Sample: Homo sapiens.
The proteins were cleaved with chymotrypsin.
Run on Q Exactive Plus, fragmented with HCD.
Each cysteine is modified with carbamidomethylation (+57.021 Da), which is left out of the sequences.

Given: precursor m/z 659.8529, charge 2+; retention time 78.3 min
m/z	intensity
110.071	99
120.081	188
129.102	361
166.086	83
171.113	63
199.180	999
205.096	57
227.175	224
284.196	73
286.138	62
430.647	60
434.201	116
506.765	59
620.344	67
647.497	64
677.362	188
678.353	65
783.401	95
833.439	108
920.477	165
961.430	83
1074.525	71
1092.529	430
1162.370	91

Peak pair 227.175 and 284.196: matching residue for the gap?
The gap comes to 57.021. The residue that fits is glycine (G), residue mass 57.021.

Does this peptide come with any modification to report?
No reportable modification.

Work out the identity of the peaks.
y5: 620.344
y6 +G: 677.362
y8 +GV: 833.439
y9 +S: 920.477
y11 +GD: 1092.529
b2 +LI: 227.175
b3 +G: 284.196
b11: 1074.525
a2: 199.180
int(IG): 171.113
int(IGD): 286.138

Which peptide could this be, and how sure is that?
LIGDSGVGKSCLL
Probability: 0.90

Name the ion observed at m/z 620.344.
The peak at m/z 620.344 belongs to y5, i.e. the last 5 residues (KSCLL), charge 1+.